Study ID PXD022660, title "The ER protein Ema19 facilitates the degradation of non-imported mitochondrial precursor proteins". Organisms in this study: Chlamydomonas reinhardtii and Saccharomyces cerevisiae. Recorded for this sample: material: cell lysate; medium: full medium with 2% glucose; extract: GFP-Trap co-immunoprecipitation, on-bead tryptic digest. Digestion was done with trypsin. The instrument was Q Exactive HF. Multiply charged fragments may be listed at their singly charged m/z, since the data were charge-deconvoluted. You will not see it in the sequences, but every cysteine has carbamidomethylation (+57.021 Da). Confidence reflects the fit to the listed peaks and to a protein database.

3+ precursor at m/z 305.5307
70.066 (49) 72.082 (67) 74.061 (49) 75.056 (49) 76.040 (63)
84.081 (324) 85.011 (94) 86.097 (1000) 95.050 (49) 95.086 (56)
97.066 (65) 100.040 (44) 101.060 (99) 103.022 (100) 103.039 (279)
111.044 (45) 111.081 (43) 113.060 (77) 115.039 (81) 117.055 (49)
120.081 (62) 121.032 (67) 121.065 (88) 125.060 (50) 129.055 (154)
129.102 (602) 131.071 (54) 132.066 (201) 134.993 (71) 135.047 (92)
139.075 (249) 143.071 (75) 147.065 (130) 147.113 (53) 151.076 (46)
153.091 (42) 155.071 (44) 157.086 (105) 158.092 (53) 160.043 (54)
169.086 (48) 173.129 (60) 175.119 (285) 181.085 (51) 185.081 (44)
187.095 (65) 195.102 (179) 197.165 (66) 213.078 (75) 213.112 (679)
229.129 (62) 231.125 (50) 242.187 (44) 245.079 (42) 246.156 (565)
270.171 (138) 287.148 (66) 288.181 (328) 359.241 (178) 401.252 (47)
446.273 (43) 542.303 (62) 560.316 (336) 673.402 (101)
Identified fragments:
y1 +R	175.119
y2 +A	246.156
y3 +L	359.241
y4 +S	446.273
y6 +GG	560.316
y7 +I	673.402
y8++ +K	401.252
b2 +LK	242.187
y1-NH3	158.092
y2-NH3	229.129
y6-H2O	542.303
imm K-NH3	84.081
imm L/I	86.097
Interpretation: LKIGGSLAR (confidence 99%)
Chemical formula: C40H75N13O11
Monoisotopic mass: 913.5709 Da
Mass error: -0.7 ppm
Intensity explained: 36%
Bonds covered: 7 of 8
Neutral mass: 913.570 Da